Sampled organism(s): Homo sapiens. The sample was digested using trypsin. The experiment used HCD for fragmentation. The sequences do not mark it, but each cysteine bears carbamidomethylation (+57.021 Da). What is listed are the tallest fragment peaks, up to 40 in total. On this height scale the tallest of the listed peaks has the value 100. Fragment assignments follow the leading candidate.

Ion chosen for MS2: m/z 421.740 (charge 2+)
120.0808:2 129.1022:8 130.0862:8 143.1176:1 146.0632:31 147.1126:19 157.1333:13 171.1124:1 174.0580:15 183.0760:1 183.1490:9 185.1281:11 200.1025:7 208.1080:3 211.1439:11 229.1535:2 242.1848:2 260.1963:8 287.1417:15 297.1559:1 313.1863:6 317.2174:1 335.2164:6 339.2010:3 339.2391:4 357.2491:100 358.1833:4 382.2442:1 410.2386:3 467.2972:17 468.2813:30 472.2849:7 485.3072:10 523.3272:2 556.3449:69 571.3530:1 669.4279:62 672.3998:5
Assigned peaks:
  147.1126 y1
  260.1963 y2
  357.2491 y3
  485.3072 y4
  556.3449 y5
  669.4279 y6
  335.2164 y6 2+
  174.0580 b1
  287.1417 b2
  129.1022 y1-H2O
  130.0862 y1-NH3
  242.1848 y2-H2O
  339.2391 y3-H2O
  467.2972 y4-H2O
  468.2813 y4-NH3
  146.0632 a1
  157.1333 internal-LA-CO
  183.1490 internal-PL-CO
  185.1281 internal-LA
  200.1025 internal-AQ
  211.1439 internal-PL
  297.1559 internal-AQP
  313.1863 internal-LAQ
  339.2010 internal-QPL
  410.2386 internal-LAQP
Likeliest peptide: (+42.01)-MLAQPLK, fairly confident
PTMs: acetylation on the N-terminus | Elemental formula: C38H67N9O10S | Calculated monoisotopic mass: 841.4732 Da | Matched intensity: 94% | Species: Homo sapiens | Stretches of unproven order: none